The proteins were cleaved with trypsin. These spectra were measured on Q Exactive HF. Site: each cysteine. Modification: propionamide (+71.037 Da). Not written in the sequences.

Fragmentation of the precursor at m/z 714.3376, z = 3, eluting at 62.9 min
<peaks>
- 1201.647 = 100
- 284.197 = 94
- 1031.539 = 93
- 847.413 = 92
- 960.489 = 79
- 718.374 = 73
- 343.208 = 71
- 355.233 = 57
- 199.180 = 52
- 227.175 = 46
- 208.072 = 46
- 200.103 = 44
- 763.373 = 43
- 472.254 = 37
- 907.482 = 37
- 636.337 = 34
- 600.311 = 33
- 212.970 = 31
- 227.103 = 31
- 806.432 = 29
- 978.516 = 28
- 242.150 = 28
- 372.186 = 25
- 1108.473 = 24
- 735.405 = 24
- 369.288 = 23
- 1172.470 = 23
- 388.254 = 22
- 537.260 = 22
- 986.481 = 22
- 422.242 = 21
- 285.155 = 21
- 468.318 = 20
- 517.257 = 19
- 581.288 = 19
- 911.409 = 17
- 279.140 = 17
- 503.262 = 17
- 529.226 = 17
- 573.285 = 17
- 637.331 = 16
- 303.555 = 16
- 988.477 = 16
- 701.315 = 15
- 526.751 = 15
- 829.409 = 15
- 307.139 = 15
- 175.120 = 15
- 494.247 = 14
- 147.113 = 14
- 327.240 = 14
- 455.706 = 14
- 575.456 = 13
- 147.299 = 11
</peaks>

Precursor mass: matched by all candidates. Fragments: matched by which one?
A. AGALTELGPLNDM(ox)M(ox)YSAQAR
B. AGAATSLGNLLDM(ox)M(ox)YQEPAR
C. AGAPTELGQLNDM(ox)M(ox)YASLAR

Choice B, AGAATSLGNLLDM(ox)M(ox)YQEPAR.

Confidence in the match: 0.99
What each peak is: 175.120 = y1, 343.208 = y3, 472.254 = y4, 600.311 = y5, 763.373 = y6, 455.706 = y7++, 529.226 = y8++, 1172.470 = y9, 200.103 = b3, 372.186 = b5, 1108.473 = y9-CH4SO
Probable second peptide in the scan: ILGLAIESQDAGIK, 2+, precursor 714.41. Ions: 147.113 = y1, 227.175 = b2, 284.197 = b3, 388.254 = y4, 468.318 = b5, 718.374 = y7, 847.413 = y8, 1031.539 = y10, 1201.647 = y12